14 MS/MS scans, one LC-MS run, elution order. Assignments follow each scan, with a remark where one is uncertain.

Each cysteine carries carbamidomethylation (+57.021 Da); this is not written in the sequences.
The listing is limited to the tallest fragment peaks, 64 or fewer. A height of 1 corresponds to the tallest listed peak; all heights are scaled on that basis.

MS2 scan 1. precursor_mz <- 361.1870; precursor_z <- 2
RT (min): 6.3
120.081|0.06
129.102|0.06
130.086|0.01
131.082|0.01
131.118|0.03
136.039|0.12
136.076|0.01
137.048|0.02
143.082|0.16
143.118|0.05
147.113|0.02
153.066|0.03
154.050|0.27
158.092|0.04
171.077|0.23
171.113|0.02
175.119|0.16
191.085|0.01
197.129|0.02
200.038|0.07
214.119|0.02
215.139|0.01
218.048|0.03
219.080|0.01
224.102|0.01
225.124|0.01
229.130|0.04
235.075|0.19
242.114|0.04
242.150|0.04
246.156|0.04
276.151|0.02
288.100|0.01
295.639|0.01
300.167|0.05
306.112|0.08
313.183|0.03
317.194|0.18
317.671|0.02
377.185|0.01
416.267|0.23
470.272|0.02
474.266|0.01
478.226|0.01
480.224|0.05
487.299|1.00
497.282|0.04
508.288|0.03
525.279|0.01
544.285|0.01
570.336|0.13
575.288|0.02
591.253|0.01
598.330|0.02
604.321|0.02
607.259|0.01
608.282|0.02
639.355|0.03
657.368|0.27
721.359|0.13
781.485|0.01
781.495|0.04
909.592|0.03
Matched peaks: 175.119 -> y1 +R | 246.156 -> y2 +A | 317.194 -> y3 +A | 416.267 -> y4 +V | 487.299 -> y5 +A | 317.671 -> y6^2 +M[+15.9949] | 235.075 -> b2 +SM[+15.9949] | 306.112 -> b3 +A | 158.092 -> y1-NH3 | 229.130 -> y2-NH3 | 300.167 -> y3-NH3 | 470.272 -> y5-NH3 | 570.336 -> y6-CH4SO | 171.077 -> b2-CH4SO | 242.114 -> b3-CH4SO | 288.100 -> b3-H2O | 143.082 -> int. AA | 143.118 -> int. AV-CO | 171.113 -> int. AV | 191.085 -> int. M[+15.9949]A-CO | 219.080 -> int. M[+15.9949]A | 242.150 -> int. AVA
Putative peptide: SM[+15.9949]AVAAR [0.99]
Mods: oxidation on M2 | Calculated mass: 720.3589 Da | Bond coverage: 6 of 6 | Order not shown by the fragments: none

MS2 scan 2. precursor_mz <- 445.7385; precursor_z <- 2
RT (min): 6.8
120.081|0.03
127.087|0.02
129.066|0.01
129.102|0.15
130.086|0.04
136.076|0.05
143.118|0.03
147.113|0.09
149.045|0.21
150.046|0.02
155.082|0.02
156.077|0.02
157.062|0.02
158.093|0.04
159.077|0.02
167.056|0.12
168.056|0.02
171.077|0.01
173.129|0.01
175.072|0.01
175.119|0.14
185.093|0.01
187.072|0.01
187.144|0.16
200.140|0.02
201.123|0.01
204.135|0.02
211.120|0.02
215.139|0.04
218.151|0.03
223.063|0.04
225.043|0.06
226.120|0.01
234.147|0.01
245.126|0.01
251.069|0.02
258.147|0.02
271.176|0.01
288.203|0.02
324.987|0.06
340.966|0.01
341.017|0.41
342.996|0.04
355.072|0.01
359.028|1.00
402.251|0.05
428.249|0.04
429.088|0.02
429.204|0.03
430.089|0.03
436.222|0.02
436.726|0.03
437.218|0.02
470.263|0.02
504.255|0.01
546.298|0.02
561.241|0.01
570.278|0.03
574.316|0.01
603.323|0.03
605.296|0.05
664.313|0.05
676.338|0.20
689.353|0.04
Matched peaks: 175.119 -> y1 +R | 504.255 -> y4 +SQN | 605.296 -> y5 +T | 676.338 -> y6 +A | 215.139 -> b2 +TI | 158.093 -> y1-NH3 | 187.144 -> a2
Putative peptide: TIATSQNR [0.60]

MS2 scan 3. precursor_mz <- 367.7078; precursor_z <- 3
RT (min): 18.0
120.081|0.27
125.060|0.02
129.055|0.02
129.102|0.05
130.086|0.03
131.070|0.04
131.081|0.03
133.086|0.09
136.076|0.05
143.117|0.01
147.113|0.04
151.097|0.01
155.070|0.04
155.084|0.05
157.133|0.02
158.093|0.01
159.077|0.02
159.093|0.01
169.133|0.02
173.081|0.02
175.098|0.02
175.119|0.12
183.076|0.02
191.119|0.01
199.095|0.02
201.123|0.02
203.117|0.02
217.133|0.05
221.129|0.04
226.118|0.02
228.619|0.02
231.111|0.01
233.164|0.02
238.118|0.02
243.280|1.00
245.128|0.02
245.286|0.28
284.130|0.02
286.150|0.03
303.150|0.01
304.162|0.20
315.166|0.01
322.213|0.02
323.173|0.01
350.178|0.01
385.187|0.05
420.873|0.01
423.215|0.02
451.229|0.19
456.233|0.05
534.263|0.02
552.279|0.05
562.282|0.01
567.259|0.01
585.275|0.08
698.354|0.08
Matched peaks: nothing assigned
Putative peptide: unknown

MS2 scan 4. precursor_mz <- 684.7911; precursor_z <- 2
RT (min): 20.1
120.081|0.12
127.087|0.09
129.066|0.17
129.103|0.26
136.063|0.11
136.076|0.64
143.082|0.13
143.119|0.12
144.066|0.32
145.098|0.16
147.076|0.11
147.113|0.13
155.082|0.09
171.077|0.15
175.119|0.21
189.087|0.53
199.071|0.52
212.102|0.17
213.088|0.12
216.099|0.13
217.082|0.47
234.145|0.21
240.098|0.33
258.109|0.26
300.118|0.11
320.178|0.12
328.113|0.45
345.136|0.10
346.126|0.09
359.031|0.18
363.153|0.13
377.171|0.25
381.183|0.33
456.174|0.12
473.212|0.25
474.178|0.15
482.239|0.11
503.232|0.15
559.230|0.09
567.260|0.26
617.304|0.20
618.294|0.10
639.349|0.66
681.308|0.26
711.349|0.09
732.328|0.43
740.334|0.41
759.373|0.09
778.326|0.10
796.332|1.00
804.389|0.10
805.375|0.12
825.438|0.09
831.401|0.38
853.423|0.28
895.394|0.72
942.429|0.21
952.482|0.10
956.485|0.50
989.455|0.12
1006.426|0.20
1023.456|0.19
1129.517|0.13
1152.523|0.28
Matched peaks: 147.113 -> y1 +K | 234.145 -> y2 +S | 381.183 -> y3 +M[+15.9949] | 567.260 -> y4 +W | 681.308 -> y5 +N | 796.332 -> y6 +D | 895.394 -> y7 +V | 1023.456 -> y8 +Q | 217.082 -> b2 +DT | 346.126 -> b3 +E | 474.178 -> b4 +Q | 129.103 -> y1-H2O | 617.304 -> y5-CH4SO | 732.328 -> y6-CH4SO | 778.326 -> y6-H2O | 831.401 -> y7-CH4SO | 1006.426 -> y8-NH3 | 503.232 -> y8-H2O^2 | 199.071 -> b2-H2O | 328.113 -> b3-H2O | 456.174 -> b4-H2O | 189.087 -> a2
Putative peptide: DTEQVDNWM[+15.9949]SK [0.99]
Mods: oxidation on M9 | Calculated mass: 1367.5663 Da | Bond coverage: 9 of 10 | Order not shown by the fragments: D1-T2

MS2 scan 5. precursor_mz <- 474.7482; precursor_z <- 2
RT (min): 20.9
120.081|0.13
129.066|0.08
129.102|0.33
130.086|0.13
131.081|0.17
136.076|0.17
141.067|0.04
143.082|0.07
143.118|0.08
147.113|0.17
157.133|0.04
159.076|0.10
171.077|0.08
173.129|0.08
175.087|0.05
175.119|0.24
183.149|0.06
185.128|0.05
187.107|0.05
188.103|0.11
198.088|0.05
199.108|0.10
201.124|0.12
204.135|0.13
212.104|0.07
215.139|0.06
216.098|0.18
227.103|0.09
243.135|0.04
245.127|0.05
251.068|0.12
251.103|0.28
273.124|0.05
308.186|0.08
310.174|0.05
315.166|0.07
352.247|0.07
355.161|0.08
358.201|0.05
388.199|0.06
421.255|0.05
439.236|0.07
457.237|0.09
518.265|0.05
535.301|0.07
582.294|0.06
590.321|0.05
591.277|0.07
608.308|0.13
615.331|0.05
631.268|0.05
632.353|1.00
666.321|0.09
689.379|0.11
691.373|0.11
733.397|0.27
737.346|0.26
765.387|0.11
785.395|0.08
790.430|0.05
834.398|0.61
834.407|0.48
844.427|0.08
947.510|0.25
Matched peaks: 175.119 -> y1 +R | 421.255 -> y3 +FV | 535.301 -> y4 +N | 632.353 -> y5 +P | 733.397 -> y6 +T | 216.098 -> b2 +NT | 358.201 -> y6-H2O^2 | 198.088 -> b2-H2O | 188.103 -> a2 | 120.081 -> Imm-F
Putative peptide: NTTPNFVR [0.90]
Mods: none | Calculated mass: 947.4825 Da | Bond coverage: 5 of 7 | Order not shown by the fragments: N1-T2, F6-V7

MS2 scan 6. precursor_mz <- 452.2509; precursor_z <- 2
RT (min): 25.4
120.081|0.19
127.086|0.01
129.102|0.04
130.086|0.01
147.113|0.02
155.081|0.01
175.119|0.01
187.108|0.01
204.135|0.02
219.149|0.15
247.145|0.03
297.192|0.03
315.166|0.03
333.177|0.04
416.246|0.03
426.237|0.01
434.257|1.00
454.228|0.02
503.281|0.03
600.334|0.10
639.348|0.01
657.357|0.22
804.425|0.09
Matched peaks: 147.113 -> y1 +K | 204.135 -> y2 +G | 333.177 -> y3 +E | 503.281 -> y5 +GI | 600.334 -> y6 +P | 657.357 -> y7 +G | 804.425 -> y8 +F | 247.145 -> b2 +VF | 129.102 -> y1-H2O | 130.086 -> y1-NH3 | 187.108 -> y2-NH3 | 315.166 -> y3-H2O | 639.348 -> y7-H2O | 219.149 -> a2 | 127.086 -> int. GP-CO | 155.081 -> int. GP | 454.228 -> int. PGIEG | 120.081 -> Imm-F
Putative peptide: VFGPGIEGK [0.99]
Mods: none | Calculated mass: 902.4862 Da | Bond coverage: 7 of 8 | Order not shown by the fragments: G5-I6

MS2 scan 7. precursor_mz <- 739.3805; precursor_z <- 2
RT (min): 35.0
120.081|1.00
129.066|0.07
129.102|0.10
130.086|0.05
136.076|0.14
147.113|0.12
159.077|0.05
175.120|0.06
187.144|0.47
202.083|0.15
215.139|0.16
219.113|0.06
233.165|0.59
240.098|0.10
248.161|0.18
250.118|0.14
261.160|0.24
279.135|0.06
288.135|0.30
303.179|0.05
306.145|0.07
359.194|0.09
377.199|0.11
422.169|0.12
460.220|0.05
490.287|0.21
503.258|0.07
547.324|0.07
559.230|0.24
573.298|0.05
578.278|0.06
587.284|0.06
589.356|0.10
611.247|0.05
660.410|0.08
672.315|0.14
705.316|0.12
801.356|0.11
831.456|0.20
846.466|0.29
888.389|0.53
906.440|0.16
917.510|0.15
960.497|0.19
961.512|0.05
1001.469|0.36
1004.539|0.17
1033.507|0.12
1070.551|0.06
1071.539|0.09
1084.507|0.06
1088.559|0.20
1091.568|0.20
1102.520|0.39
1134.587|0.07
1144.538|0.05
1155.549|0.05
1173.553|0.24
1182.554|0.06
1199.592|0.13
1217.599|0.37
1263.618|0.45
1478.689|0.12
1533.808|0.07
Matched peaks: 175.120 -> y1 +R | 547.324 -> y5 | 660.410 -> y6 +I | 846.466 -> y8 +GE | 917.510 -> y9 +A | 1004.539 -> y10 +S | 1091.568 -> y11 +S | 1263.618 -> y13 +GD | 215.139 -> b2 +TL | 187.144 -> a2
Putative peptide: TLGDSSAGEIALSTR [0.99]
Mods: none | Calculated mass: 1476.7420 Da | Bond coverage: 8 of 14 | Order not shown by the fragments: T1-L2, G3-D4, G8-E9, A11-T14
Likely also present: GTFATLSELHCDK, 2+, precursor 739.85. Ions: 147.113 -> y1 | 159.077 -> b2 | 306.145 -> b3 | 422.169 -> y3 | 559.230 -> y4 | 672.315 -> y5 | 801.356 -> y6 | 888.389 -> y7 | 1001.469 -> y8 | 1102.520 -> y9 | 1173.553 -> y10

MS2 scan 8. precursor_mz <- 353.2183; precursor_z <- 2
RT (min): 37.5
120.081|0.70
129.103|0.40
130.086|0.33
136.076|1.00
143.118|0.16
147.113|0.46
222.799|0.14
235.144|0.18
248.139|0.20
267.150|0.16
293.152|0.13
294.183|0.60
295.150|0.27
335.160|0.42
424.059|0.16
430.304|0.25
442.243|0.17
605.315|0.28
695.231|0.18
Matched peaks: nothing assigned
Putative peptide: unknown

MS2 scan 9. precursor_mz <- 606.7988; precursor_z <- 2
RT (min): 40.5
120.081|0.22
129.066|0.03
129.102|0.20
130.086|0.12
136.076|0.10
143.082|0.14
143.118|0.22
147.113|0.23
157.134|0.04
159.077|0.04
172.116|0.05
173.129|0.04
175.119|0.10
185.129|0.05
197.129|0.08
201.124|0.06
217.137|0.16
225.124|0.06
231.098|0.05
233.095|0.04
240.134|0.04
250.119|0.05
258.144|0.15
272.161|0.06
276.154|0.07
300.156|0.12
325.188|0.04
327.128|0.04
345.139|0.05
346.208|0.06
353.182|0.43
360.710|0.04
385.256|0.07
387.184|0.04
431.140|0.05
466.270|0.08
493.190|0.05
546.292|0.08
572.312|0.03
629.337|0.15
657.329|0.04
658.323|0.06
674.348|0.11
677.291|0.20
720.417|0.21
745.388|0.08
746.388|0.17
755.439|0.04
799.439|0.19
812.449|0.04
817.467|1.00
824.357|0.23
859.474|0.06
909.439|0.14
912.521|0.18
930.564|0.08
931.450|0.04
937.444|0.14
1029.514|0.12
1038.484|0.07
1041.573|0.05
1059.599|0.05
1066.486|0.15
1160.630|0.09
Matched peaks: 147.113 -> y1 +K | 276.154 -> y2 +E | 677.291 -> b5 | 824.357 -> b6 +F | 937.444 -> b7 +L | 1066.486 -> b8 +E | 129.102 -> y1-H2O | 130.086 -> y1-NH3 | 258.144 -> y2-H2O | 1038.484 -> y8-H2O | 120.081 -> Imm-F
Putative peptide: RDEFEFLEK [0.65]
Likely also present: AASDIAMTELPPTHPIR, 3+, precursor 607.32. Ions: 143.082 -> b2 | 175.119 -> y1 | 345.139 -> b4 | 385.256 -> y3 | 720.417 -> y6 | 817.467 -> y7 | 1059.599 -> y9

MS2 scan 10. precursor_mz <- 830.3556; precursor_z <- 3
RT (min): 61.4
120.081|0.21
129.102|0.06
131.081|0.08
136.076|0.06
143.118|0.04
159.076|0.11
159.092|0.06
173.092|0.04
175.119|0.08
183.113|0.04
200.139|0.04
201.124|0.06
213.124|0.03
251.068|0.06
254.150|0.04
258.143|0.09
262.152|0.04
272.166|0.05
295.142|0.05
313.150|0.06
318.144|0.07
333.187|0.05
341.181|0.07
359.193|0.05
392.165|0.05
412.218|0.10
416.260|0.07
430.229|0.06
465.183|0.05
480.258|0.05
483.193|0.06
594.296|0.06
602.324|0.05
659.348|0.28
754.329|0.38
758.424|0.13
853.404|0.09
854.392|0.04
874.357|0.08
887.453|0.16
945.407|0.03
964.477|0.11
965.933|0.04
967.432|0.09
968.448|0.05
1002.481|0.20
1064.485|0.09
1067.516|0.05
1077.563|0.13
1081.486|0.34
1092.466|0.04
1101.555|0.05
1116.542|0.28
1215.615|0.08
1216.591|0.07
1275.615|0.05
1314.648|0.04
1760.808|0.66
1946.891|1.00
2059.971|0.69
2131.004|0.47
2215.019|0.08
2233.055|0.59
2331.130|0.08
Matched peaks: 175.119 -> y1 +R | 262.152 -> y2 +S | 333.187 -> y3 +A | 480.258 -> y4 +F | 594.296 -> y5 +N | 754.329 -> y6 +C | 853.404 -> y7 +V | 967.432 -> y8 +N | 1081.486 -> y9 +N | 483.193 -> b4 | 874.357 -> b7 +PFM[+15.9949] | 318.144 -> b3-H2O | 465.183 -> b4-H2O | 120.081 -> Imm-F
Putative peptide: FSTM[+15.9949]PFM[+15.9949]FCNINNVCNFASR [0.99]
Mods: oxidation on M4 and oxidation on M7 | Calculated mass: 2488.0432 Da | Bond coverage: 11 of 19 | Order not shown by the fragments: F1-M4, P5-M7, F8-I11

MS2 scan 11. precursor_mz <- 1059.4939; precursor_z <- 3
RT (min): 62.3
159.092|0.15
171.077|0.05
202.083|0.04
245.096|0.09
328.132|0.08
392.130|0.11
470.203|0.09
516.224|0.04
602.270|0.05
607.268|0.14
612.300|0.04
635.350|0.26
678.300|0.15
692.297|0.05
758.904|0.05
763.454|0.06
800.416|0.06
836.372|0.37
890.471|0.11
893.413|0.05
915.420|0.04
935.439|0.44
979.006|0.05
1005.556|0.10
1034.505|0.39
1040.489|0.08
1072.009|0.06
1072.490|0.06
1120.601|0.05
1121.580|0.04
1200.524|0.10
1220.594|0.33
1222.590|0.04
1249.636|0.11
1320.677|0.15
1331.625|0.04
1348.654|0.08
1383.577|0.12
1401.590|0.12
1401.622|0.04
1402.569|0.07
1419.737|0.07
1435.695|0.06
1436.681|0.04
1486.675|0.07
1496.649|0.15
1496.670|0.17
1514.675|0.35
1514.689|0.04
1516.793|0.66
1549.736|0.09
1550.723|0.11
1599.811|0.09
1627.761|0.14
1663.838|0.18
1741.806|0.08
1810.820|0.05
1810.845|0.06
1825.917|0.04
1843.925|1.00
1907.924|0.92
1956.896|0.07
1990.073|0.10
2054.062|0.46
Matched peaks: nothing assigned
Putative peptide: not identified

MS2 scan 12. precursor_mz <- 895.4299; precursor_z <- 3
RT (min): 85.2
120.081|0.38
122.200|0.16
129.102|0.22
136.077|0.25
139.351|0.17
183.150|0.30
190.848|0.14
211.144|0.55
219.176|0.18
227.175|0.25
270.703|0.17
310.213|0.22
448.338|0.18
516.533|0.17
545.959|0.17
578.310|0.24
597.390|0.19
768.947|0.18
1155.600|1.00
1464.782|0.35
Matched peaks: nothing assigned
Putative peptide: none found

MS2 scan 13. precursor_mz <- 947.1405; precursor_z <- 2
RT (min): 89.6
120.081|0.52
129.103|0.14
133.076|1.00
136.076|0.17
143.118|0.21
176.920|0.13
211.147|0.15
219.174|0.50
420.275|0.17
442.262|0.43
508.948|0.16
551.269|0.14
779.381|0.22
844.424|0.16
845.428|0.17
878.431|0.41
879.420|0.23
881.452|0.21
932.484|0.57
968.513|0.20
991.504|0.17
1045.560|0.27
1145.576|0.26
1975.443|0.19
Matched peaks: nothing assigned
Putative peptide: unknown

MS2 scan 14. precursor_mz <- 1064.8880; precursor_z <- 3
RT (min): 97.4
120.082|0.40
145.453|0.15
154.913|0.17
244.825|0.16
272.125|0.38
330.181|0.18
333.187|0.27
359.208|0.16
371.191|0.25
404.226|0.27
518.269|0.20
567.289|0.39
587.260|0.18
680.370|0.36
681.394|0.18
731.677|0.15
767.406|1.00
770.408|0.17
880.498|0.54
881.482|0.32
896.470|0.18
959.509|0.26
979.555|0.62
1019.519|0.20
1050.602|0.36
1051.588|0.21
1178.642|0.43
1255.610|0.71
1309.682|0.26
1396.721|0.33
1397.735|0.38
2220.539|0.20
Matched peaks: 333.187 -> y3 +TGR | 404.226 -> y4 +A | 567.289 -> y5 +Y | 680.370 -> y6 +L | 767.406 -> y7 +S | 880.498 -> y8 +L | 979.555 -> y9 +V | 1050.602 -> y10 +A | 1178.642 -> y11 +Q | 1309.682 -> y12 +M | 1396.721 -> y13 +S | 272.125 -> b3 +AAE | 371.191 -> b4 +V | 518.269 -> b5 +F | 1255.610 -> b11 | 120.082 -> Imm-F | 1397.735 -> y13 13C
Putative peptide: AAEVFFETFNVPALFISMQAVLSLYATGR [0.99]
Mods: none | Calculated mass: 3191.6365 Da | Bond coverage: 15 of 28 | Order not shown by the fragments: A1-E3, F6-V11, P12-I16, T27-R29

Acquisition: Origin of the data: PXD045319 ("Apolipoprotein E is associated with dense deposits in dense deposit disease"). Sample organism: Homo sapiens. The study compares the glomerular proteome of two forms of C3 glomerulopathy, dense deposit disease and C3 glomerulonephritis, to explain why deposits appear dense only in dense deposit disease. Glomeruli were laser-microdissected from kidney biopsies of patient cases and controls and analysed by label-free LC-MS/MS. Recorded for this sample: material: laser-microdissected glomeruli (FFPE kidney biopsy). Proteins were subjected to digestion with trypsin.